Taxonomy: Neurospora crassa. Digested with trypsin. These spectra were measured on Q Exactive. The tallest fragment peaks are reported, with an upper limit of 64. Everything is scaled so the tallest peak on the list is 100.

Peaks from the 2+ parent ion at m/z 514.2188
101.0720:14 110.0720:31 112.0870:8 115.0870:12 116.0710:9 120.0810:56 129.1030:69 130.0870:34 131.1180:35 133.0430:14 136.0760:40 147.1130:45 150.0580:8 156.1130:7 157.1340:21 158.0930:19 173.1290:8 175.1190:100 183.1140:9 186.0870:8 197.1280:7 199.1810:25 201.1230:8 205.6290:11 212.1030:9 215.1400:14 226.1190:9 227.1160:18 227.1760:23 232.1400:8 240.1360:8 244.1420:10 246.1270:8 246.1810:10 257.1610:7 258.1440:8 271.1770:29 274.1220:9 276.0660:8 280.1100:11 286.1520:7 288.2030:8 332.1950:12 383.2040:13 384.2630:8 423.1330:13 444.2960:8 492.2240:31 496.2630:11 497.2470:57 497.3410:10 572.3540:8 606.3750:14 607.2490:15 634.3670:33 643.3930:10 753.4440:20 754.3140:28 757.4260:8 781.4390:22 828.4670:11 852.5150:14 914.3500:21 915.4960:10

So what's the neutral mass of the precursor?
From (m/z − 1.00728) × 2 we get 1026.423 Da.

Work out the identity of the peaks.
y1 +K (147.11), y3 +GQ (332.20), y4 +C(+57.02) (492.22), y5 +D (607.25), y6 +F (754.31), y7 +C(+57.02) (914.35), b2 +IC(+57.02) (274.12), y1-H2O (129.10), y1-NH3 (130.09), y2-H2O (257.16), y2-NH3 (258.14), a2 (246.13), internal C(+57.02)FD (423.13), imm(Q) (101.07), imm(F) (120.08), imm(C(cam)) (133.04)

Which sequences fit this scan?
- IC(+57.02)FDC(+57.02)GQK (confidence 99%)